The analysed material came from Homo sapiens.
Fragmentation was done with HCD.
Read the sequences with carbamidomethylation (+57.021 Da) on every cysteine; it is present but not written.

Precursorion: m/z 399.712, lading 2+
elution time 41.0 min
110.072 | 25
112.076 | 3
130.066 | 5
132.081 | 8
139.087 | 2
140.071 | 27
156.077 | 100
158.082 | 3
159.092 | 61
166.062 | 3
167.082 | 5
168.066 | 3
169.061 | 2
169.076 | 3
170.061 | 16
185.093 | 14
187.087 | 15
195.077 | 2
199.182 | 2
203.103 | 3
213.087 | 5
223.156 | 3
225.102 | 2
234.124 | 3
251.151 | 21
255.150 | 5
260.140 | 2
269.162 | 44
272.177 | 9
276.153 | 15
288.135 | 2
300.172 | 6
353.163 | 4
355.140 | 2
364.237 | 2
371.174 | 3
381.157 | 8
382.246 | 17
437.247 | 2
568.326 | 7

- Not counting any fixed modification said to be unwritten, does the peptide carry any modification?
  No, none.

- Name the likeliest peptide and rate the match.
  ETWILH 0.95

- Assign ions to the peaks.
  110.07 -> imm H; 156.08 -> y1; 159.09 -> imm W; 203.10 -> a2; 213.09 -> b2-H2O; 251.15 -> y2-H2O; 260.14 -> TW-CO internal; 269.16 -> y2; 272.18 -> WI-CO internal; 288.14 -> TW internal; 300.17 -> WI internal; 364.24 -> y3-H2O; 382.25 -> y3; 568.33 -> y4

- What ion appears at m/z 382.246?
  The signal at m/z 382.246 is annotated y3: the last 3 residues (ILH), charge 1+.

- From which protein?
  Phosphatidylinositol-3,5-bisphosphate 3-phosphatase MTMR6 (MTMR6, Q9Y217), residues 45 to 50 (not unique: other genes encoding it, 1).